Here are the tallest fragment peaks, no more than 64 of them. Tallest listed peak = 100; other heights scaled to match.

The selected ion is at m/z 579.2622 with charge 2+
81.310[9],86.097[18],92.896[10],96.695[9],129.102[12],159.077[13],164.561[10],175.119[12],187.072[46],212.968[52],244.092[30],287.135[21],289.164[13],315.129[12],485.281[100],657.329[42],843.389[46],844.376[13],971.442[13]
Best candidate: GEGAGEGDPVGGR
Est. probability: 0.99
Competing matches: none
Formula: C45H72N16O20; Explained intensity: 72%; Protein match: Solute carrier family 26 member 1 (SLC26A1, A0A3Q1M3P2); Residues: 723-735; Protein's organism: Bos taurus; Specificity: one end was not made by the enzyme; Order not shown by the fragments: G1-E2, G5-E6, G7-D8, P9-V10
Assignments: y1 at 175.119, y3 at 289.164, y5 at 485.281, y7 at 657.329, y9 at 843.389, y11 at 971.442, b2 at 187.072, b3 at 244.092, b4 at 315.129, a2 at 159.077, a4 at 287.135

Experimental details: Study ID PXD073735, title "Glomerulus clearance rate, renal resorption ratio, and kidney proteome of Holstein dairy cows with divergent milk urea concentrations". The specimen is from Bos taurus. Recorded for this sample: strain: German Holstein; material: kidney cortex and medulla; medium: total mixed ration, 15% crude protein. Proteins were digested with trypsin. Instrument | Q Exactive HF.